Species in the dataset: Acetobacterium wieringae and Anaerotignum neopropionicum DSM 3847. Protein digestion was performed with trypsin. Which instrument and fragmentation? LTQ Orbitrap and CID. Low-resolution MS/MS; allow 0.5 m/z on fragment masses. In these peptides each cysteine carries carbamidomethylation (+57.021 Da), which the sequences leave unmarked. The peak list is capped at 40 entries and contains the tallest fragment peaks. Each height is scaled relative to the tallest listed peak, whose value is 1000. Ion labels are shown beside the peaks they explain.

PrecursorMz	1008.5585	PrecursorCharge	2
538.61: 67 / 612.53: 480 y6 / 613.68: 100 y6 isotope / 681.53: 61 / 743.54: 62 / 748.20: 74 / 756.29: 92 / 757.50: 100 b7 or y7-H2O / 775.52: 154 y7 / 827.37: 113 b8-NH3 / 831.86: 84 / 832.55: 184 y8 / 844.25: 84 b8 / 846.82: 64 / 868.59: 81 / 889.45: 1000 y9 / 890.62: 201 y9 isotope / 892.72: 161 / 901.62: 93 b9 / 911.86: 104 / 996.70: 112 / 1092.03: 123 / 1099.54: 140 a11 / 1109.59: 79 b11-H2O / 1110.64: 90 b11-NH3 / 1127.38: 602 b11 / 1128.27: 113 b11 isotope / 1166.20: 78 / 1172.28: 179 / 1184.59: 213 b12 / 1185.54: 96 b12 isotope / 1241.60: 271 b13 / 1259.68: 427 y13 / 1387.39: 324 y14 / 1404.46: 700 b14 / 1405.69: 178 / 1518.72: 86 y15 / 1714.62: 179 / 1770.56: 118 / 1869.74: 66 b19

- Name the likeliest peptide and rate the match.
  GIQQAMQSGILGGYPVLGVK
Certainty: confident